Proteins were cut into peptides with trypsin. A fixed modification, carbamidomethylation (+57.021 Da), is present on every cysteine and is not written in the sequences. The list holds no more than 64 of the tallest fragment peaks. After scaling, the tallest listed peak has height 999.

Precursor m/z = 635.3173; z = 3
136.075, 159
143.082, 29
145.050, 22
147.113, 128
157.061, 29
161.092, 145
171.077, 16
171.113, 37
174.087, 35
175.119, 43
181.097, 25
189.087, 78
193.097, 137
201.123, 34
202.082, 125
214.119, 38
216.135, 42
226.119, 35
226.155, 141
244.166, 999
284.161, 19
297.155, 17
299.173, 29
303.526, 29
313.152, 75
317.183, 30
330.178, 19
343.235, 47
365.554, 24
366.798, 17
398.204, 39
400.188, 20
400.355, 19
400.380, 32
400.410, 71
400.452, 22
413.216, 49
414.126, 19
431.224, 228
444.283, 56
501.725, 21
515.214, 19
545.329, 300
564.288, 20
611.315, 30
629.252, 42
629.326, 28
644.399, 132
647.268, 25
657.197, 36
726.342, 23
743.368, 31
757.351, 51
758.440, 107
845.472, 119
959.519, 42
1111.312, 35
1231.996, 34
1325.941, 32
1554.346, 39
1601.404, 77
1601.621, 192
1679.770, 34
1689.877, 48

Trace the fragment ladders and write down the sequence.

For precursor m/z 635.3173 and charge 3+: neutral mass 1902.930 Da.

y series, read from the C-terminus, starting from water plus a proton (19.018):
y1 147.113: +128.095 = K
y2 244.166: +97.053 = P
y3 343.235: +99.069 = V
y4 444.283: +101.048 = T
y5 545.329: +101.046 = T
y6 644.399: +99.070 = V
y7 758.440: +114.041 = N
y8 845.472: +87.032 = S
y9 959.519: +114.047 = N
Remainder from the last y ion to MH+: 944.42 = residues not identified by this step

Stepping through the b ions from the N-terminus, beginning from a proton (1.007):
b2 189.087: +188.080 = a gap that may be G + M, or S + T (this step gives no order)
b3 317.183: +128.096 = K
b4 431.224: +114.041 = N
b6 629.326: +198.102 = a gap that may be P + T (this step gives no order)
b7 743.368: +114.042 = N

Given the precursor mass, the b ion at 743.368 and the y ion at 959.519 break bonds that are 202.06 apart: a gap that may be A + M, or D + S (this step gives no order)

That gives [188.080 Da]KN[198.102 Da]N[202.06 Da]NSNVTTVPK; these steps do not settle the rest.

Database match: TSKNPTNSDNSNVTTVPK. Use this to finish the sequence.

188.080 Da is TS, whose residues add up to 188.080.
198.102 Da is PT, whose residues add up to 198.100.
202.06 Da is SD, whose residues add up to 202.059.
Its calculated mass is 1902.928 Da, and the precursor gives 1902.930.

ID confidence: very strong, 99%
Fragment annotation:
147.113 y1
244.166 y2
343.235 y3
444.283 y4
545.329 y5
644.399 y6
758.440 y7
845.472 y8
959.519 y9
189.087 b2
317.183 b3
431.224 b4
629.326 b6
743.368 b7
226.155 y2-H2O
171.077 b2-H2O
299.173 b3-H2O
413.216 b4-H2O
611.315 b6-H2O
726.342 b7-NH3
161.092 a2
174.087 NS-CO internal
201.123 VT internal
202.082 NS internal
214.119 NV internal
216.135 SK internal
313.152 NPT internal
330.178 SKN internal
515.214 PTNSD internal
629.252 PTNSDN internal